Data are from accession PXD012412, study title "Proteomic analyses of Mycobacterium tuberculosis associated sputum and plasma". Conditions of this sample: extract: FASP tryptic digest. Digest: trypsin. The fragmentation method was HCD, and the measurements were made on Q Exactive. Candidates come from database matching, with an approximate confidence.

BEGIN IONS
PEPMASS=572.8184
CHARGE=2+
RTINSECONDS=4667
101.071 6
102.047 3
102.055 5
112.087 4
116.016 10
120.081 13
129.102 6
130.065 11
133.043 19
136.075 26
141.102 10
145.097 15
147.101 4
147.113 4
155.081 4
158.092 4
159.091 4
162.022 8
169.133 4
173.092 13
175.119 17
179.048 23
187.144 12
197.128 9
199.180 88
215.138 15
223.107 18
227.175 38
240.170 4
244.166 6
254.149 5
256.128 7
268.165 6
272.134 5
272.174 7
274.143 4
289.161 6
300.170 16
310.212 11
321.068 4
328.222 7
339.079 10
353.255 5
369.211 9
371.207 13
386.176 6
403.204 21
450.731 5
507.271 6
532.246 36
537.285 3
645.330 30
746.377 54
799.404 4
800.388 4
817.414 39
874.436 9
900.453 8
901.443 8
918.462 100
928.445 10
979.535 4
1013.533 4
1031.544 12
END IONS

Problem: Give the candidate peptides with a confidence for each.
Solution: ILTATIENNR, probability 0.99

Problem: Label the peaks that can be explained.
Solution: {"imm E": 102.055, "imm R-NH3": 112.087, "internal-TA-CO": 145.097, "internal-TA-H2O": 155.081, "y1-NH3+": 158.092, "internal-TA": 173.092, "y1+": 175.119, "internal-LT-CO": 187.144, "internal-LT-H2O": 197.128, "a2+": 199.180, "internal-LT": 215.138, "b2+": 227.175, "y2-NH3+": 272.134, "y2+": 289.161, "b3-H2O+": 310.212, "b3+": 328.222, "y3-NH3+": 386.176, "y3+": 403.204, "y8-H2O++": 450.731, "y9-H2O++": 507.271, "y4+": 532.246, "y5+": 645.330, "y6+": 746.377, "y7-H2O+": 799.404, "y7-NH3+": 800.388, "y7+": 817.414, "y8-H2O+": 900.453, "y8-NH3+": 901.443, "y8+": 918.462, "y9-H2O+": 1013.533, "y9+": 1031.544}

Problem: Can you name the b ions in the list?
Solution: b2 and b3.

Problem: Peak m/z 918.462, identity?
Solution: The ion observed at m/z 918.462 is y8+. It represents the last 8 residues (TATIENNR), charge 1+.

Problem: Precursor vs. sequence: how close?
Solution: Calculated m/z: 572.8197; error: -2.2 ppm.

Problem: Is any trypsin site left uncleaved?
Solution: None.